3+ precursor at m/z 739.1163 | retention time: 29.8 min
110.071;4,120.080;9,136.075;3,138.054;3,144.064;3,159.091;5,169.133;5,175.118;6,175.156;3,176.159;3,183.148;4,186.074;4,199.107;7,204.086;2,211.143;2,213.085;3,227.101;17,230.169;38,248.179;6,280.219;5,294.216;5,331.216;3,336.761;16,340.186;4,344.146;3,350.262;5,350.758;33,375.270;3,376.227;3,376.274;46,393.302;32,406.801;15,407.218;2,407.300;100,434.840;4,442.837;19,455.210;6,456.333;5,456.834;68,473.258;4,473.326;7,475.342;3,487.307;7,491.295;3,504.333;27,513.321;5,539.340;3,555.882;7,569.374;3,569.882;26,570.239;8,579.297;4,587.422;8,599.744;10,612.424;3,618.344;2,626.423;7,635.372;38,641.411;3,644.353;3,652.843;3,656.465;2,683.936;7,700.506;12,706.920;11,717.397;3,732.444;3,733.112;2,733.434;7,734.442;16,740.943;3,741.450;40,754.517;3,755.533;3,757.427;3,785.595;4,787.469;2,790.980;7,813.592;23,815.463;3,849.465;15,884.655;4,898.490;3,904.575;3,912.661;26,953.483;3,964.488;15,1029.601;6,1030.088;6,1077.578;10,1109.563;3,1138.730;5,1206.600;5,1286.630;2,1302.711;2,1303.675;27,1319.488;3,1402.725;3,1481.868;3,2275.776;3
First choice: (tmt)-K(tmt)LIVPEIDDVMQK(tmt) [0.99]
Molecular formula: C92[13C]12H178N19[15N]3O27S | From protein: UTP20 small subunit processome component (UTP20, A0A8V0YC22) | Residues: 2247-2259 | Organism: Gallus gallus | Order not shown by the fragments: P5-E6
Matched peaks:
- b3++, 407.300
- b4++, 456.834
- y1, 376.274
- b9++, 741.450
- y3, 635.372
- intact tag, 230.169
- b2++, 350.758
- y9, 1303.675
- y2, 504.333
- b6++, 569.882
- b4, 912.661
- b3, 813.592
- internal PE, 227.101
- y4, 734.442
- y6, 964.488
- y5, 849.465
- b2, 700.506
- y7, 1077.578
- internal PEIDD, 570.239
- b1, 587.422
- internal PE-CO, 199.107
- b8++, 683.936
- b7++, 626.423
- parent-NH3+++, 733.434
- y2-NH3, 487.307
- b10++, 790.980
- internal PEID, 455.210
- b1++, 294.216
- internal PEI, 340.186
- a3, 785.595
- y10, 1402.725
- internal IDD, 344.146
- b9-H2O++, 732.444
- y9-NH3, 1286.630
- y3-NH3, 618.344
- parent-H2O+++, 733.112

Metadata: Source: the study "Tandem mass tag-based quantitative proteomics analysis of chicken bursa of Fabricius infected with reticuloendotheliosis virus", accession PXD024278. The sample was obtained from Gallus gallus. Sample details: strain: specific-pathogen-free chicken; material: bursa of Fabricius; fraction: 5. Digestion: trypsin. Acquisition details: instrument Q Exactive Plus, fragmentation HCD.